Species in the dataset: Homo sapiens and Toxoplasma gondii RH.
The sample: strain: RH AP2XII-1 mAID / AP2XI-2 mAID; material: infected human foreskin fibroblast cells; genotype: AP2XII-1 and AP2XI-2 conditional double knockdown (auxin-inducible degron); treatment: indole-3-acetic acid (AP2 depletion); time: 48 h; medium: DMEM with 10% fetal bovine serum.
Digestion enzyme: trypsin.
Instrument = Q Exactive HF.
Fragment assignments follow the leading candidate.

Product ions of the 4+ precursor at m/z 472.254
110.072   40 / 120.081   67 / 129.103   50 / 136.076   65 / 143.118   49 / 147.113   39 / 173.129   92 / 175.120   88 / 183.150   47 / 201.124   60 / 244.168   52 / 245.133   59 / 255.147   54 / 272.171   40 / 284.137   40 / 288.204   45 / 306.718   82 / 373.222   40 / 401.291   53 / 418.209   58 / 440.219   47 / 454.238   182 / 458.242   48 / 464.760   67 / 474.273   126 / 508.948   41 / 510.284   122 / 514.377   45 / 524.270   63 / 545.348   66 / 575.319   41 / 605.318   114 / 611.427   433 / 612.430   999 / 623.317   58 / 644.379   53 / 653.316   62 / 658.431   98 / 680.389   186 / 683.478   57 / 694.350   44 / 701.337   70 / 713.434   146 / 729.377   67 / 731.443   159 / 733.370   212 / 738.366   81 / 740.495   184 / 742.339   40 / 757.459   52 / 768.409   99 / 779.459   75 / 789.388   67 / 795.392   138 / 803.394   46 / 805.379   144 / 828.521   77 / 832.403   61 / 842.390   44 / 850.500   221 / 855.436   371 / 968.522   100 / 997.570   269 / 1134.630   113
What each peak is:
175.120 y1
272.171 y2
373.222 y3
510.284 y4
680.389 y6
779.459 y7
850.500 y8
997.570 y9
1134.630 y10
738.366 y13^2+
201.124 b2
255.147 y2-NH3
701.337 y12-NH3^2+
729.377 y13-H2O^2+
173.129 a2
110.072 imm H
120.081 imm F
Likeliest peptide: SLPLGM(+15.99)HHFAVAVHTPR [secure]
Chemical formula: C85H132N26O21S; Bonds covered: 11 of 16; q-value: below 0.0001; Source protein: Tsp1 domain TSP12 (Precursor),related protein (BN1205_109500, V5BDH0); Position in protein: 555-571; Organism: Toxoplasma gondii; Residues whose order the peaks leave open: S1-L2, P3-L4, G5-H7, A12-V13